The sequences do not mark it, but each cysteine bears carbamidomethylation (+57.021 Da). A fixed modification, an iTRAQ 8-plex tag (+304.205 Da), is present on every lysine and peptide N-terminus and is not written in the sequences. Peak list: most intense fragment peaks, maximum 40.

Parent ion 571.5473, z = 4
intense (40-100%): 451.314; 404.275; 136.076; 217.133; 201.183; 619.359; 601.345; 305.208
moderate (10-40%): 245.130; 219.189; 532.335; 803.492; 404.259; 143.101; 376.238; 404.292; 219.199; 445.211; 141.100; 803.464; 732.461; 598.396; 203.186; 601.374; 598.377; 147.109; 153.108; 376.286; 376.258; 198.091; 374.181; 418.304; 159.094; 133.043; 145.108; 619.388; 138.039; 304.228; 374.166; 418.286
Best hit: VQSIAPFEACYDFK 0.90
Modified residues: only the fixed ones
Elemental formula: C91[13C]14H159N23[15N]2O29S
Theoretical neutral mass: 2282.1867 Da
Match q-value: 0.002
Neutral mass: 2282.160 Da
Residues whose order the peaks leave open: S3-I4, P6-D12
Ion assignments: 451.31 [y1] | 598.40 [y2] | 404.28 [b1] | 532.34 [b2] | 732.46 [b4] | 803.49 [b5] | 376.29 [a1] | 133.04 [Imm-C(cam)] | 136.08 [Imm-Y]

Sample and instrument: The sample originates from Arachis hypogaea. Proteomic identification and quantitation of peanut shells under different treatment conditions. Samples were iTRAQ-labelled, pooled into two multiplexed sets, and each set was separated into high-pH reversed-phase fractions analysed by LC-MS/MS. Experimental condition: run type: fraction series; material: shell; extract: high-pH reversed-phase peptide fraction; itraq channels: mixed treatment conditions. Enzyme: trypsin. Acquisition instrument: TripleTOF 5600.